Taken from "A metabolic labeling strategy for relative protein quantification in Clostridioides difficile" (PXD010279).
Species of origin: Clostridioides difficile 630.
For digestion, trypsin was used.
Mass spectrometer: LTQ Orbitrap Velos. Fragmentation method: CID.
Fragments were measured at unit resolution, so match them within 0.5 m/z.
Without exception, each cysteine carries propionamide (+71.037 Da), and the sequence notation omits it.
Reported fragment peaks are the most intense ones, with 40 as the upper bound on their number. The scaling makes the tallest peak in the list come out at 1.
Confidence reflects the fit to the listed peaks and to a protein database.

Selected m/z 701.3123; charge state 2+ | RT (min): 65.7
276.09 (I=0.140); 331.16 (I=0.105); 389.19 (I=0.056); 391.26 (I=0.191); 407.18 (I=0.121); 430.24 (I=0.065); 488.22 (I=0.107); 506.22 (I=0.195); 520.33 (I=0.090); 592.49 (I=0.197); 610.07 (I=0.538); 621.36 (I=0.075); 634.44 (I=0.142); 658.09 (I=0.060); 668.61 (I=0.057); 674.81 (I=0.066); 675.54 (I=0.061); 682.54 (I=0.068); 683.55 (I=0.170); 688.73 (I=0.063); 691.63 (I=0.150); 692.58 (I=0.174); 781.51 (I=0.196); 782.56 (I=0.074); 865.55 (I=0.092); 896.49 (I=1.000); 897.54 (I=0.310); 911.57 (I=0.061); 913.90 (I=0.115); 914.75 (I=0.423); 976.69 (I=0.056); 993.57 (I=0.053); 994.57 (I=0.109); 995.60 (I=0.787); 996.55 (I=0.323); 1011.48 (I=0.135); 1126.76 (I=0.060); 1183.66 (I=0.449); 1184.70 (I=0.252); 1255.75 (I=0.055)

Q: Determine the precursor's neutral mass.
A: 1400.610 Da, i.e. (m/z − 1.00728) × 2.

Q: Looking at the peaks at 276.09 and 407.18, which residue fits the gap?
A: Spacing 131.09 -> methionine (M), residue mass 131.04.

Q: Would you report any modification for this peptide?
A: No, there is none to report.

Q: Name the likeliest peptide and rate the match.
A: SMGMVDFNEPFK (99%)

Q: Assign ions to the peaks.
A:
y3: 391.26
y4: 520.33
y5: 634.44
y6: 781.51
y7: 896.49
y8: 995.60
y9: 1126.76
y10: 1183.66
y10²⁺: 592.49
y11²⁺: 658.09
b3: 276.09
b4: 407.18
b5: 506.22
b6: 621.36
b9: 1011.48
b11: 1255.75
b4-H2O: 389.19
b5-H2O: 488.22
b9-H2O: 993.57
p-H2O²⁺: 692.58
y6 isotope: 782.56
y7 isotope: 897.54
y8 isotope: 996.55
y10 isotope: 1184.70

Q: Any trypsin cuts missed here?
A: There are none.

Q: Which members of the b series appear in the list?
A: b3, b4, b5, b6, b9 and b11.

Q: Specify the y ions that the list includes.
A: y3, y4, y5, y6, y7, y8, y9, y10 and y11.